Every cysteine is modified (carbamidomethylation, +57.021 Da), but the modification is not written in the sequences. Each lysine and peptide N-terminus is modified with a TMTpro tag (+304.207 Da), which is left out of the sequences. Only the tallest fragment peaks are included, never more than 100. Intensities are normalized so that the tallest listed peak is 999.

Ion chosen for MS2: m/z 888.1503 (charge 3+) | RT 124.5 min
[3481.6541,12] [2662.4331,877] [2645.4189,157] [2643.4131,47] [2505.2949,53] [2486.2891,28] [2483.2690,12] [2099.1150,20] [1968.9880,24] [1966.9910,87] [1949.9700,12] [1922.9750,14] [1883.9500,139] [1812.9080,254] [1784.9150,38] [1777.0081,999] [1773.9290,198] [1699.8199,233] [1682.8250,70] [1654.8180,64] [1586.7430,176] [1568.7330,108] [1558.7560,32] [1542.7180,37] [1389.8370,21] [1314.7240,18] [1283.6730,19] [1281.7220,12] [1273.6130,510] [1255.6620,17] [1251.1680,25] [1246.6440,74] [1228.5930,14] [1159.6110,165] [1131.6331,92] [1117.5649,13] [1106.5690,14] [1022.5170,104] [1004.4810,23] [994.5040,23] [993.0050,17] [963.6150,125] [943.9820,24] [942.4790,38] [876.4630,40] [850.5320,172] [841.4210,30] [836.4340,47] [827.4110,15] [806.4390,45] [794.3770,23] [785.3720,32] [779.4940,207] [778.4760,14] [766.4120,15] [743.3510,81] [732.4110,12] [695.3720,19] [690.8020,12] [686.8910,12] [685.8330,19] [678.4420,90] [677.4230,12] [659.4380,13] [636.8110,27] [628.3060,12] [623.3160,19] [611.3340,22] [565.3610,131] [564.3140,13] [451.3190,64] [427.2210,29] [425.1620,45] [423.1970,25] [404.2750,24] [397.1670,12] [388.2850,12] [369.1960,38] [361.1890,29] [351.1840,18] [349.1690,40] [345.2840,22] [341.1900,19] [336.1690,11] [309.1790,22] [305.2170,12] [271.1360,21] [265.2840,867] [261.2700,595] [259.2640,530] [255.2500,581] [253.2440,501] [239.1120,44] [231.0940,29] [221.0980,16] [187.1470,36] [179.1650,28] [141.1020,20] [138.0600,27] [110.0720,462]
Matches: {"VCIESEHNPDTLLATLNK": "99%"}
Modified residues: only the fixed ones | Calculated mass: 2661.4293 Da | Error: -0.1 ppm | Explained intensity: 40% | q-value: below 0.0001 | From protein: Copper transport protein ATOX1 (Atox1, A0A9J7GE91)
Annotated peaks:
ion	m/z
y1	451.3190
y2	565.3610
y3	678.4420
y4	779.4940
y5	850.5320
y6	963.6150
y10	1389.8370
y16	2099.1150
b2	564.3140
b4	806.4390
b6	1022.5170
b8	1273.6130
b9^2+	685.8330
b10^2+	743.3510
b11	1586.7430
b12	1699.8199
b13	1812.9080
b14	1883.9500
b14^2+	942.4790
b15^2+	993.0050
b17^2+	1106.5690
b8-H2O^2+	628.3060
b11-H2O	1568.7330
b12-H2O^2+	841.4210
b15-H2O	1966.9910
a11	1558.7560
a13	1784.9150
prec	2662.4331
internal PDTL	427.2210
immonium H	110.0720

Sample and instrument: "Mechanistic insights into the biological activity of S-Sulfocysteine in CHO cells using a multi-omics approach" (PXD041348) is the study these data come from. Species of origin: Cricetulus griseus. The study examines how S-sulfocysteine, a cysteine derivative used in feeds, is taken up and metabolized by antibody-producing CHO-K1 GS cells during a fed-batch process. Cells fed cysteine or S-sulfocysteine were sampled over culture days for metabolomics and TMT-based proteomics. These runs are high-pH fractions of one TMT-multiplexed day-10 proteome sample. Sample conditions: run type: fraction series; strain: CHO-K1 GS; material: cells; extract: tryptic peptides, high pH reversed-phase fraction; fraction: fraction 3. The protease here was trypsin. Recorded on timsTOF Pro.